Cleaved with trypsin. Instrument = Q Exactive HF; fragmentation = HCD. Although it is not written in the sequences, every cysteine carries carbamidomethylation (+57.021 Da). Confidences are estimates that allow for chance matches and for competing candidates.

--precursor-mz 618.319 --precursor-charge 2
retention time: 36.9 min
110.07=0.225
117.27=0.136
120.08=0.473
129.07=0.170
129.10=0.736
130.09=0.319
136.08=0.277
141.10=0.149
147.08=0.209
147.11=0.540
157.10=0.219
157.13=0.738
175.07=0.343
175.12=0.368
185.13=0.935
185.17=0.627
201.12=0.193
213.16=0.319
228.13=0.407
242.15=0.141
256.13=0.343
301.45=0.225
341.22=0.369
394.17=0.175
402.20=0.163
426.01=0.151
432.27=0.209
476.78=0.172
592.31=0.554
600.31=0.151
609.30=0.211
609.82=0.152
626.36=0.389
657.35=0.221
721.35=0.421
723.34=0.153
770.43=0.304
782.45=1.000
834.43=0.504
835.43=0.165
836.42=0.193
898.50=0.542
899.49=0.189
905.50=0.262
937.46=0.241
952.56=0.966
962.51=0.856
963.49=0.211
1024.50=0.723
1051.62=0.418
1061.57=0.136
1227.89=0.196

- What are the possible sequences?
  SSVGALEGQLM[+15.9949]K, 99%

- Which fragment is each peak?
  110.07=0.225 unassigned
117.27=0.136 unassigned
120.08=0.473 unassigned
129.07=0.170 unassigned
129.10=0.736 y1-H2O
130.09=0.319 y1-NH3
136.08=0.277 unassigned
141.10=0.149 unassigned
147.08=0.209 a2
147.11=0.540 y1
157.10=0.219 unassigned
157.13=0.738 unassigned
175.07=0.343 b2
175.12=0.368 unassigned
185.13=0.935 unassigned
185.17=0.627 unassigned
201.12=0.193 unassigned
213.16=0.319 unassigned
228.13=0.407 VGA internal
242.15=0.141 GAL internal
256.13=0.343 b3-H2O
301.45=0.225 unassigned
341.22=0.369 VGAL internal
394.17=0.175 unassigned
402.20=0.163 b5
426.01=0.151 unassigned
432.27=0.209 unassigned
476.78=0.172 unassigned
592.31=0.554 y5
600.31=0.151 unassigned
609.30=0.211 unassigned
609.82=0.152 unassigned
626.36=0.389 unassigned
657.35=0.221 unassigned
721.35=0.421 y6
723.34=0.153 unassigned
770.43=0.304 unassigned
782.45=1.000 unassigned
834.43=0.504 y7
835.43=0.165 unassigned
836.42=0.193 unassigned
898.50=0.542 y9-CH4SO
899.49=0.189 unassigned
905.50=0.262 unassigned
937.46=0.241 unassigned
952.56=0.966 unassigned
962.51=0.856 y9
963.49=0.211 unassigned
1024.50=0.723 unassigned
1051.62=0.418 unassigned
1061.57=0.136 y10
1227.89=0.196 unassigned

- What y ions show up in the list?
  y1, y5, y6, y7, y9 and y10.

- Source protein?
  Cathepsin S, ortholog 2, tandem duplicate 2 isoform X1 (ctss2.2, A0A8M3ATF0), residues 150 to 161; the same sequence is also encoded elsewhere (other genes: 1).

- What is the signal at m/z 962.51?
  Ion y9 is the peak at m/z 962.51: the last 9 residues (GALEGQLMK), charge 1+.

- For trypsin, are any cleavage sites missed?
  Missed sites: 0.